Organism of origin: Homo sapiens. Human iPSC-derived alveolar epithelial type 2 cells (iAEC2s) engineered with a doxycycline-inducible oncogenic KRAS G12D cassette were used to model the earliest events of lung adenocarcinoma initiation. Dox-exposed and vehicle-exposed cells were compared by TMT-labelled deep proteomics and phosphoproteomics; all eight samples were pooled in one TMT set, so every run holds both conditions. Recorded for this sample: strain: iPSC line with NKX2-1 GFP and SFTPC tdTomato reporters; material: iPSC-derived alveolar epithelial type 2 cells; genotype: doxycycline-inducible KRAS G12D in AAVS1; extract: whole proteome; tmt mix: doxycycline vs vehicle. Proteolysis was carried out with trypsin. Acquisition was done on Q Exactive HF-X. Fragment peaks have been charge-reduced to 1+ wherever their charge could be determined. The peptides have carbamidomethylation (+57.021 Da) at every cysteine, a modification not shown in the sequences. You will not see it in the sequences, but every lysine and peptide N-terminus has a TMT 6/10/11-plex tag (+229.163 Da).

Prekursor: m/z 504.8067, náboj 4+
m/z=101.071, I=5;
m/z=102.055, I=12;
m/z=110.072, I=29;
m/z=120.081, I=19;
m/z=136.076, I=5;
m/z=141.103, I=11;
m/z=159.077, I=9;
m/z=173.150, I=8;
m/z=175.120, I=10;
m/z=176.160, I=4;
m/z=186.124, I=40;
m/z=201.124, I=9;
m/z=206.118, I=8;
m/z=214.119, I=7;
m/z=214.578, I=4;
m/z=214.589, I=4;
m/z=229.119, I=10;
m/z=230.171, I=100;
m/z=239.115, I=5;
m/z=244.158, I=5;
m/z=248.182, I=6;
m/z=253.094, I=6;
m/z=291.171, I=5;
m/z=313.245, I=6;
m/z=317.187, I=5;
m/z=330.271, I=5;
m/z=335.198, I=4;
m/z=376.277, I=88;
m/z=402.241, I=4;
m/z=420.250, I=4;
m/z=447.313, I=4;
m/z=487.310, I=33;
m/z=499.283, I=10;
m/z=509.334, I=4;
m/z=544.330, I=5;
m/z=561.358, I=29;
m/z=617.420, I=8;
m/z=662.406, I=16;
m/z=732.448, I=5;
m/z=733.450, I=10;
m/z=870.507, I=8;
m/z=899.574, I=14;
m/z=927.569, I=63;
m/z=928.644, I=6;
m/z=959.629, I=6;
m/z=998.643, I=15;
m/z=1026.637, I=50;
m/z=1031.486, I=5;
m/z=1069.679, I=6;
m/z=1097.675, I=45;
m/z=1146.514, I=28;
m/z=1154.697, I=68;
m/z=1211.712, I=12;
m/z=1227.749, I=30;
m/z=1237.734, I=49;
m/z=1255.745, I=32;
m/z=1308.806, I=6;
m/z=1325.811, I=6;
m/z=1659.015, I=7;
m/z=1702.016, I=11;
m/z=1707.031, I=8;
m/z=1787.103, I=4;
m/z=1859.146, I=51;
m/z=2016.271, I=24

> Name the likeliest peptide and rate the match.
KGPGEVAGTVTGQK
Confidence: almost certain, 99%

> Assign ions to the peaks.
[(376.277, "y1"), (561.358, "y3"), (662.406, "y4"), (927.569, "b5"), (1026.637, "b6"), (1097.675, "b7"), (1154.697, "b8"), (1255.745, "b9"), (487.310, "y2-NH3"), (244.158, "y2-NH3++"), (544.330, "y3-NH3"), (1237.734, "b9-H2O"), (899.574, "a5"), (998.643, "a6"), (1069.679, "a7"), (1227.749, "a9"), (159.077, "internal GT"), (201.124, "internal TV"), (229.119, "internal EV"), (101.071, "immonium Q"), (102.055, "immonium E"), (230.171, "tag ion")]

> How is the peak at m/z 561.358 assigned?
Assignment for m/z 561.358: y3, i.e. the last 3 residues (GQK), charge 1+.

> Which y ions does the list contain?
y1, y3 and y4.